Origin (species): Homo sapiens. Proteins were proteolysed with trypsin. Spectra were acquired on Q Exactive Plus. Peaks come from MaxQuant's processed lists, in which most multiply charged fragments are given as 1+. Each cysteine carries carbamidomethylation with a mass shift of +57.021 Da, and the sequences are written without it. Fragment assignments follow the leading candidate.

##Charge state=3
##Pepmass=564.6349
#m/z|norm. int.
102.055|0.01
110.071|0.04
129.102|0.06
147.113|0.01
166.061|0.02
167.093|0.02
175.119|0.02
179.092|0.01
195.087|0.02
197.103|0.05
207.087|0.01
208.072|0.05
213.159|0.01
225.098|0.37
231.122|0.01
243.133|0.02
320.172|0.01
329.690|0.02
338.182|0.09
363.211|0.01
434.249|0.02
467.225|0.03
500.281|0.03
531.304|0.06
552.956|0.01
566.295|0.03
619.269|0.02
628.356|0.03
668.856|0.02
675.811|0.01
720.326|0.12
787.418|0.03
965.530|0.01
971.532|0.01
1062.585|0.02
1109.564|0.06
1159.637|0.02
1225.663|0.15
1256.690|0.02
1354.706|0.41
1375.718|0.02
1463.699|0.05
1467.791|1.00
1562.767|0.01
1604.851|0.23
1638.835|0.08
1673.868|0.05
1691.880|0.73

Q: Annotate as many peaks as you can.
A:
175.119 y1 +R
329.690 y5^2
787.418 y6 +E
1225.663 y10
1354.706 y11 +E
1467.791 y12 +L
1604.851 y13 +H
225.098 b2 +SH
338.182 b3 +L
467.225 b4 +E
566.295 b5 +V
1109.564 y9-NH3
668.856 y11-H2O^2
207.087 b2-H2O
320.172 b3-H2O
197.103 a2
1691.880 precursor
243.133 internal-LE
102.055 E immonium
110.071 H immonium

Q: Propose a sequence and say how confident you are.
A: SHLEVPLEENVNRR, probability 99%

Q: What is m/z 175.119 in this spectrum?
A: m/z 175.119 is identified as y1, representing the last residue (R), charge 1+.